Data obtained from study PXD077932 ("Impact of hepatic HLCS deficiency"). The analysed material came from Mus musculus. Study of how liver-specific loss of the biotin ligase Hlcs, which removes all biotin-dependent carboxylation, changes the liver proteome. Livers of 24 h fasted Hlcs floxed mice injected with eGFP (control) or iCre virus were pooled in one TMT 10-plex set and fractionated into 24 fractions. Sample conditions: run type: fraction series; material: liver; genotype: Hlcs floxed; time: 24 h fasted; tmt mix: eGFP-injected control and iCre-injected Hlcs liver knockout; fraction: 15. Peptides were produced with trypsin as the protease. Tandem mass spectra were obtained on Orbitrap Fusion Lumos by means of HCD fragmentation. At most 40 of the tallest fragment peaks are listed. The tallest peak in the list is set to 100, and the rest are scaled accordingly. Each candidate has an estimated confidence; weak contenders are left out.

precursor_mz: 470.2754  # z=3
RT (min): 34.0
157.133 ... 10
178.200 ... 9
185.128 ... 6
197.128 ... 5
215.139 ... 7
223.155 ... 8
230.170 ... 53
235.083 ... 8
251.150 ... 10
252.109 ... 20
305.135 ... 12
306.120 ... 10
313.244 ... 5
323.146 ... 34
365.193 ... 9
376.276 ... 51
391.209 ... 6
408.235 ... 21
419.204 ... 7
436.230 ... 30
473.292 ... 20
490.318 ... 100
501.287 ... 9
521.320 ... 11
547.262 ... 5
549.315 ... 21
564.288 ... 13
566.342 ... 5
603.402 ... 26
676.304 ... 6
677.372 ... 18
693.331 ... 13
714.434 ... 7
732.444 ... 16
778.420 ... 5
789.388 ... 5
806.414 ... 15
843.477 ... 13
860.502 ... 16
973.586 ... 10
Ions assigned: 376.276 is y1, 490.318 is y2, 603.402 is y3, 732.444 is y4, 860.502 is y5, 973.586 is y6, 185.128 is b2, 436.230 is b4, 549.315 is b5, 677.372 is b6, 806.414 is b7, 473.292 is y2-17, 714.434 is y4-18, 843.477 is y5-17, 419.204 is b4-17, 789.388 is b7-17, 157.133 is a2, 408.235 is a4, 521.320 is a5, 778.420 is a7, 223.155 is HL-28 internal, 251.150 is HL internal, 252.109 is NH internal, 323.146 is ANH internal, 365.193 is NHL internal, 230.170 is cleaved tag
Best hit: IANHLQELNK(tmt) (99%)
Mods: a TMT 6/10/11-plex tag on K10; Calculated monoisotopic mass: 1407.8037 Da; Protein: BAG family molecular chaperone regulator 1 (Bag1, Q60739); Residues: 253-262; Species: Mus musculus; Measured neutral mass: 1407.804 Da